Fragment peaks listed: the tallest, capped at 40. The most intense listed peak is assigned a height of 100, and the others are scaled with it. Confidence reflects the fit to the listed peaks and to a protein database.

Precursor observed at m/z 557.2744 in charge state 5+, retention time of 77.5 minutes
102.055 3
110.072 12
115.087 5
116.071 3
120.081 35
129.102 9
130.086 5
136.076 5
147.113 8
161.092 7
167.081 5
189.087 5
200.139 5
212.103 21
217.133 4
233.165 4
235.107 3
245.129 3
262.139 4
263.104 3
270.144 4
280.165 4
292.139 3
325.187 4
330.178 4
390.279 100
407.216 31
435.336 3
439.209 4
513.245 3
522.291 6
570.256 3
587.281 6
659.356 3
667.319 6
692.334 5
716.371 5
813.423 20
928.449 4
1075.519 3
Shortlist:
- TSVLHDDKEFPNPNIFDPGHFLDK, high, 90%
Chemical formula: C127H184N32O39
From protein: Cytochrome P450 2C8 (CYP2C8, P10632)
Residues: 392-415
Residues whose order the peaks leave open: T1-S2, V3-E9, F10-N12, P13-I15, F21-L22
What each peak is: {"imm E": 102.055, "imm H": 110.072, "imm F": 120.081, "y1-H2O": 129.102, "y1-NH3": 130.086, "y1": 147.113, "a2": 161.092, "b2": 189.087, "internal-PN": 212.103, "internal-FP-CO": 217.133, "internal-FD-CO": 235.107, "internal-FP": 245.129, "y2": 262.139, "internal-FD": 263.104, "b3-H2O": 270.144, "internal-PGH": 292.139, "internal-PNI": 325.187, "y5²⁺": 330.178, "y7²⁺": 407.216, "internal-PGHF": 439.209, "b9²⁺": 513.245, "y4": 522.291, "internal-PNIFD": 587.281, "y5": 659.356, "internal-PGHFLD": 667.319, "b12²⁺": 692.334, "y6": 716.371, "y7": 813.423, "y8": 928.449, "y9": 1075.519}

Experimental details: This one is from Homo sapiens. Ion dissociation was performed by HCD.